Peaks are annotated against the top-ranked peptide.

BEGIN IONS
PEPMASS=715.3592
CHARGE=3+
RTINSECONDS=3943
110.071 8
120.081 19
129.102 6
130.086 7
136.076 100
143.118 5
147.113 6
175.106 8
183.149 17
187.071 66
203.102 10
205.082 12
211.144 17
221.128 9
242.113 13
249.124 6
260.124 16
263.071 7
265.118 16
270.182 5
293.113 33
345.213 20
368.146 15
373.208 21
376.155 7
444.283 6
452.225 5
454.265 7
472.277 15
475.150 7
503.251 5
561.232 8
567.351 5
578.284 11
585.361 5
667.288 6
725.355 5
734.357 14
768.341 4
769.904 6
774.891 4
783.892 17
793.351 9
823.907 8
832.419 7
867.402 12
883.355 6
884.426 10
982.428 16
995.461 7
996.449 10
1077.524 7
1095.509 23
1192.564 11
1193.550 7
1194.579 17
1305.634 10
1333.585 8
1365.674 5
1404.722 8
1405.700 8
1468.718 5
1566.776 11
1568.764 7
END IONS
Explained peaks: 136.076 -> imm Y; 187.071 -> y2-H2O; 293.113 -> internal YE; 373.208 -> b4; 345.213 -> a4; 211.144 -> internal PI; 783.892 -> b16++; 183.149 -> internal PI-CO; 260.124 -> b3; 265.118 -> internal YE-CO; 368.146 -> y3; 472.277 -> b5; 734.357 -> b15++; 242.113 -> b3-H2O; 205.082 -> y2; 1566.776 -> b16; 578.284 -> y5; 203.102 -> b2; 175.106 -> a2; 823.907 -> b17-NH3++; 110.071 -> imm H; 832.419 -> b17++; 454.265 -> b5-H2O; 444.283 -> a5; 503.251 -> internal PIYE; 567.351 -> b6-H2O; 585.361 -> b6; 725.355 -> b15-H2O++; 270.182 -> internal GIV; 452.225 -> internal VTHN; 774.891 -> b16-H2O++
ID: TTGIVLDSGDGVTHNVPIYEG
Posterior probability: 0.99
Could also be: none close
Elemental formula: C93H146N24O34
Theoretical neutral mass: 2143.0433 Da
Share of listed intensity explained: 63%
Residues the ladder does not order: D7-N15, E20-G21

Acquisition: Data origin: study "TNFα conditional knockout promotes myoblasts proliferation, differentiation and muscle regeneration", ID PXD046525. This sample is of Mus musculus origin. Experimental condition: material: primary myoblasts; genotype: floxed control (Tnf flox); time: 2 days differentiation; extract: nuclear protein fraction. Proteolytic enzyme: trypsin. Instrument = Orbitrap Exploris 480; fragmentation = HCD.